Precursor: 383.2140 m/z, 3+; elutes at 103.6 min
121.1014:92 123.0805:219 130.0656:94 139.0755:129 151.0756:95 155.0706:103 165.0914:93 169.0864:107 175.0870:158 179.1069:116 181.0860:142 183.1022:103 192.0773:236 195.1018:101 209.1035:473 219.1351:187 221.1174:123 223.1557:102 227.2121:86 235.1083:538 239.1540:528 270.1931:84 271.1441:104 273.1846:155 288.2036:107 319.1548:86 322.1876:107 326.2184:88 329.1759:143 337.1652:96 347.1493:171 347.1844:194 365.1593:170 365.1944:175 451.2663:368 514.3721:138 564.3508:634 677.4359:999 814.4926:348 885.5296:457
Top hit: DFAHILLRY
Certainty: 0.99
Monoisotopic mass: 1146.6186 Da | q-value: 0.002 | Source protein: Calcium uptake protein 3, mitochondrial (MICU3, Q86XE3) | Location: 390-398 | Order not shown by the fragments: D1-F2, L7-Y9
Fragment matches:
* 235.1083 = a2
* 322.1876 = internal AHI
* 451.2663 = y3
* 564.3508 = y4
* 677.4359 = y5
* 814.4926 = y6
* 885.5296 = y7

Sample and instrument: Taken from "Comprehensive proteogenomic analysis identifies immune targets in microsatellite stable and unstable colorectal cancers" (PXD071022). Taxon: Homo sapiens. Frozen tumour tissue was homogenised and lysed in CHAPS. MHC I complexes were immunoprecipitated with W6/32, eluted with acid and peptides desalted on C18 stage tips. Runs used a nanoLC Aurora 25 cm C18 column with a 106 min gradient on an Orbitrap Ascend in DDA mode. Recorded for this sample: material: primary tumor tissue (colon); clinical group: gastrointestinal stromal tumor; extract: HLA class I peptides (W6/32 immunoprecipitation). Digestion protocol: none (no protease). The data come from Orbitrap Ascend.